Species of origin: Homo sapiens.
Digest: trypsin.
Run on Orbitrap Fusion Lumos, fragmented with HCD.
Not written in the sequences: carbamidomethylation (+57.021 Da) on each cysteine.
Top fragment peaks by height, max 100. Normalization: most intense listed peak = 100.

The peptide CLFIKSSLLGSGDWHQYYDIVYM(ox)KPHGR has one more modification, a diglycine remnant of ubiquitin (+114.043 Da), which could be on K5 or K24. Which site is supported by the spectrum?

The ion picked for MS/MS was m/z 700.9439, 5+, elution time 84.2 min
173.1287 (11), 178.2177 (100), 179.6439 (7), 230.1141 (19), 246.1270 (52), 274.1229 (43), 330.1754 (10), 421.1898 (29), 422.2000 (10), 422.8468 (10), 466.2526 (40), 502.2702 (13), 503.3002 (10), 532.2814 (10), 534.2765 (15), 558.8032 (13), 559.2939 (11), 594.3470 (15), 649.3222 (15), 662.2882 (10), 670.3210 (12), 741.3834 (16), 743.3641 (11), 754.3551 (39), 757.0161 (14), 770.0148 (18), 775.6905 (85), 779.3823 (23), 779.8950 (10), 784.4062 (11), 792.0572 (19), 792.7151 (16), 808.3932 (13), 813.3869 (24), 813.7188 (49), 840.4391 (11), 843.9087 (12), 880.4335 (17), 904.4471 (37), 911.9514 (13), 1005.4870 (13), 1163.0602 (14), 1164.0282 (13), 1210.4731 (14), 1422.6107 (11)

Evidence: y19(3+) at 775.6905, y20(3+) at 813.3869 and y7 at 904.4471. Fits K5. Does not fit K24. The modification is placed on K5, which gives CLFIK(gg)SSLLGSGDWHQYYDIVYM(ox)KPHGR.

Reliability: 0.99
Annotated peaks: 246.1270 (a2), 274.1229 (b2), 330.1754 (int. K(gg)S), 421.1898 (b3), 466.2526 (y4), 503.3002 (int. FIK(gg)), 532.2814 (b8(2+)), 534.2765 (b4), 558.8032 (y9(2+)), 594.3470 (y5), 670.3210 (y15(3+)), 741.3834 (y6), 775.6905 (y19(3+)), 779.3823 (y12(2+)), 813.3869 (y20(3+)), 813.7188 (y20(3+) M+1), 904.4471 (y7), 911.9514 (y14(2+))